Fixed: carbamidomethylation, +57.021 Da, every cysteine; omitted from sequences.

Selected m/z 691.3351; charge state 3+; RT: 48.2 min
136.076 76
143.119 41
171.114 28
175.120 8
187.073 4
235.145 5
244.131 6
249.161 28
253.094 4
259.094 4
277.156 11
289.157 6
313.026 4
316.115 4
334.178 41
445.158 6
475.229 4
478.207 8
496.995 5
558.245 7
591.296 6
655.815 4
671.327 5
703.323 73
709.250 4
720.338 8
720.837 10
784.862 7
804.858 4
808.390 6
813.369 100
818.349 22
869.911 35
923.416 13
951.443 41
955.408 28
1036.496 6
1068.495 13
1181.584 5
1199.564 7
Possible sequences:
1) AVYLGEEELLHDPMGQDR: almost certain, 99%
Mods: none; Formula: C89H138N24O31S; Mass error: +7.4 ppm; Matched intensity: 90%; Protein: Thioredoxin domain-containing protein 15 (TXNDC15, Q96J42); Protein positions: 56-73; Stretches of unproven order: A1-V2, P13-M14, G15-D17
Fragment ions: {"136.076": "imm. Y", "143.119": "a(2)", "171.114": "b(2)", "175.120": "y(1)", "187.073": "internal GE", "249.161": "internal YL-CO", "253.094": "internal HD", "259.094": "internal EE", "277.156": "internal YL", "316.115": "internal GEE", "334.178": "b(3)", "445.158": "internal GEEE", "475.229": "y(4)", "478.207": "y(8)^2", "591.296": "y(10)^2", "655.815": "y(11)^2", "703.323": "y(6)", "720.338": "y(12)^2", "720.837": "y(12)^2 13C", "784.862": "y(13)^2", "804.858": "y(14)-NH3^2", "813.369": "y(14)^2", "818.349": "y(7)", "869.911": "y(15)^2", "951.443": "y(16)^2", "955.408": "y(8)", "1036.496": "prec^2", "1068.495": "y(9)", "1181.584": "y(10)"}

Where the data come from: The analysed material came from Homo sapiens. Note that fragmentation was by HCD.